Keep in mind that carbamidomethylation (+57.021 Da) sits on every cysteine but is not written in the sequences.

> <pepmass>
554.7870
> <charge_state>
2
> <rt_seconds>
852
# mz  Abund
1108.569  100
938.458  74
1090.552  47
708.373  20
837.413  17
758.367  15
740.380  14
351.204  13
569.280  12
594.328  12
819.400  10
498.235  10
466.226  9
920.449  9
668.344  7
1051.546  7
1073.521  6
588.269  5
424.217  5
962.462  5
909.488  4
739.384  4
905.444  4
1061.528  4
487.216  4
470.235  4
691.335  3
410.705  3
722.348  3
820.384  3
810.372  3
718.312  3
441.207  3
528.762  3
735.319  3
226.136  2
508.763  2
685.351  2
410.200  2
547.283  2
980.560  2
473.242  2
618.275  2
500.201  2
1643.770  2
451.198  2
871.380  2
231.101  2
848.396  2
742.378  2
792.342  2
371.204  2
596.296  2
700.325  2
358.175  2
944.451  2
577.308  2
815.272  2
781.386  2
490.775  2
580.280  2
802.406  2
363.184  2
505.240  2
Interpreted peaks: 351.204 y3 | 358.175 internal NKD | 410.200 y7-H2O++ | 466.226 y4 | 487.216 internal ENKD | 505.240 internal NKDF | 577.308 y5-NH3 | 594.328 y5 | 691.335 y6-NH3 | 708.373 y6 | 758.367 b7 | 819.400 y7-H2O | 820.384 y7-NH3 | 837.413 y7 | 905.444 b8 | 920.449 y8-H2O | 938.458 y8 | 944.451 b9-H2O | 962.462 b9 | 1051.546 y9 | 1108.569 precursor
Top candidate: GLTENKDFGK
ID confidence: 99%
Error: +3.1 ppm
Explained intensity: 62%
Backbone bonds with an ion: 9 of 9
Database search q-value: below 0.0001
From protein: Outer membrane receptor proteins, mostly Fe transport (SAMN05444388_113112, A0A1M5UEQ7)
Protein positions: 95-104
Taxon: Flavobacterium johnsoniae
Neutral mass: 1107.559 Da
Stretches of unproven order: none

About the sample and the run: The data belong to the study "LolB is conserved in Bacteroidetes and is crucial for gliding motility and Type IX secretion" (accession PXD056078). In terms of species, the sample is from Flavobacterium johnsoniae. Digestion protease: trypsin. The measurements were made on timsTOF Pro.